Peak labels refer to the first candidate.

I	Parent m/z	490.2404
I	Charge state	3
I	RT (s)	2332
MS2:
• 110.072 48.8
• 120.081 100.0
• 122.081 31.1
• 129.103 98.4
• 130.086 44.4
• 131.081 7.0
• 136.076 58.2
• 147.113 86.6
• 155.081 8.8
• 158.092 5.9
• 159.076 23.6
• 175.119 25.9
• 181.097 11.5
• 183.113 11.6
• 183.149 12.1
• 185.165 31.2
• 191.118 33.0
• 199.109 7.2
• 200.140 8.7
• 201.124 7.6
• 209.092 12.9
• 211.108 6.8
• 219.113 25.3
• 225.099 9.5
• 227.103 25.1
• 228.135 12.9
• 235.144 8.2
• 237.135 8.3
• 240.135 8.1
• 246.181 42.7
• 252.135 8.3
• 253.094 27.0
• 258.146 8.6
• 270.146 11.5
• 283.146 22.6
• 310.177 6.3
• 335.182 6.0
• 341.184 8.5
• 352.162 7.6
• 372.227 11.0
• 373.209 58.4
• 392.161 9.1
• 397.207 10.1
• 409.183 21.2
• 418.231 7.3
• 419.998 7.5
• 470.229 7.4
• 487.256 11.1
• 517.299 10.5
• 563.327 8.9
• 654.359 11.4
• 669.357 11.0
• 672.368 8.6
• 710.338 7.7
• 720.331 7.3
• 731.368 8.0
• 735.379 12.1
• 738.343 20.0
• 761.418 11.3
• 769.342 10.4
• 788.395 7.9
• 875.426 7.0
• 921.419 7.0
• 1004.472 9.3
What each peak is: 147.113 -> y1, 373.209 -> y3, 487.256 -> y4, 731.368 -> y6, 788.395 -> y7, 875.426 -> y8, 1004.472 -> y9, 738.343 -> b7, 129.103 -> y1-H2O, 130.086 -> y1-NH3, 258.146 -> y2-H2O, 470.229 -> y4-NH3, 310.177 -> b3-H2O, 720.331 -> b7-H2O, 185.165 -> a2, 352.162 -> int. VDH, 110.072 -> immonium H, 120.081 -> immonium F
First choice: IVDHESGPFNPEK - 99%
Mods: none | Chemical formula: C65H97N17O22 | Monoisotopic mass: 1467.6994 Da | Error: -0.0 ppm | Matched intensity: 46% | Backbone bonds with an ion: 7 of 12 | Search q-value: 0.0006
Probable second peptide in the scan: LNVHVGDVK (2+, m/z 490.78): 228.135 -> b2, 246.181 -> y2, 418.231 -> y4, 517.299 -> y5, 563.327 -> b5, 654.359 -> y6, 735.379 -> b7

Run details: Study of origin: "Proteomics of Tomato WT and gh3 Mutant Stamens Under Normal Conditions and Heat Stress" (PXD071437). The sample under study is from Solanum lycopersicum. Experimental condition: strain: Micro-Tom; material: stamens from 10 mm floral buds. Enzyme: trypsin. Instrument of acquisition: Q Exactive.